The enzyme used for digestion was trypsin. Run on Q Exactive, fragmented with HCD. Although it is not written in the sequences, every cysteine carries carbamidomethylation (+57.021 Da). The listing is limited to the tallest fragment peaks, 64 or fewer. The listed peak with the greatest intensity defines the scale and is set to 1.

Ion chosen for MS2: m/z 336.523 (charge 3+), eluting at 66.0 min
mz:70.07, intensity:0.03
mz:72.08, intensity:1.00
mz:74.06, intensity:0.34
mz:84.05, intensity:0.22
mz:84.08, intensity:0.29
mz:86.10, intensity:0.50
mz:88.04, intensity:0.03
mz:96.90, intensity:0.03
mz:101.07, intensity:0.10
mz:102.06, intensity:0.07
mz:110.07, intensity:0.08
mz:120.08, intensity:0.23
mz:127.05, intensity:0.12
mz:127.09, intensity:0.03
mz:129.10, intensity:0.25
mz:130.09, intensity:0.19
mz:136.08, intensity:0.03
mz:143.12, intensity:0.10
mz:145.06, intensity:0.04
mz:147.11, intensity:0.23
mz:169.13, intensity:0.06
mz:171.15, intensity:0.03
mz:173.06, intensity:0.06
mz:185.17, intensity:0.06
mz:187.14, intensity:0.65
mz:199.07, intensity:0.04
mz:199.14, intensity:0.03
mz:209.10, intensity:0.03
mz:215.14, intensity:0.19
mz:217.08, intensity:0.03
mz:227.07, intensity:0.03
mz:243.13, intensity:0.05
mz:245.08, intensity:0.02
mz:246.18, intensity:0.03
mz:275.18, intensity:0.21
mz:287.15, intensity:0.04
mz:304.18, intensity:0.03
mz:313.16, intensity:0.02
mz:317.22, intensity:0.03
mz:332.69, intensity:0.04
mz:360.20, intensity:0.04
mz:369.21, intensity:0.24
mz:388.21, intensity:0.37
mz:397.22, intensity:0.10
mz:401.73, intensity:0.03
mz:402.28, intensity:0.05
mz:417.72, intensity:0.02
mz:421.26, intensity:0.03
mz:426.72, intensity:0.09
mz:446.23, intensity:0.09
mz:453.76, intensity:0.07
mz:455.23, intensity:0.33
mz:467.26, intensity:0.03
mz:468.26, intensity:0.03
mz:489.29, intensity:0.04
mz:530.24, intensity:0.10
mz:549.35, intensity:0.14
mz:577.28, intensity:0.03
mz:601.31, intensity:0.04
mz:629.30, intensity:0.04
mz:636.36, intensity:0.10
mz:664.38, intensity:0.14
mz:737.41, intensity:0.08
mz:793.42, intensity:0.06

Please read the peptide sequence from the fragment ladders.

A neutral mass of 1006.547 Da follows from the precursor at m/z 336.523 with charge 3+.

y series read C-terminus first; origin at water plus a proton (19.018):
y1 147.11: +128.09 = K
y2 246.18: +99.07 = V
y3 402.28: +156.10 = R
y4 549.35: +147.07 = F
y5 664.38: +115.03 = D
y6 793.42: +129.04 = E
Remaining mass between the last y ion and MH+: 214.13 = a gap, perhaps L/I + T

Together the steps give <214.13>EDFRVK, with each open stretch written as its mass.

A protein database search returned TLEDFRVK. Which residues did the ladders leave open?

214.13 = TL (calculated 214.132)
Total: 1006.545 Da calculated, 1006.547 Da from the precursor.

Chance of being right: 99%
Assigned peaks: 147.11 y1 | 74.06 y1²⁺ | 246.18 y2 | 402.28 y3 | 549.35 y4 | 275.18 y4²⁺ | 664.38 y5 | 332.69 y5²⁺ | 793.42 y6 | 397.22 y6²⁺ | 453.76 y7²⁺ | 215.14 b2 | 129.10 y1-H2O | 130.09 y1-NH3 | 388.21 y6-H2O²⁺ | 187.14 a2 | 217.08 internal ED-CO | 227.07 internal ED-H2O | 243.13 internal LE | 245.08 internal ED | 304.18 internal FR | 72.08 immonium V | 84.05 immonium E-H2O | 84.08 immonium K-NH3 | 86.10 immonium L/I | 88.04 immonium D | 102.06 immonium E | 120.08 immonium F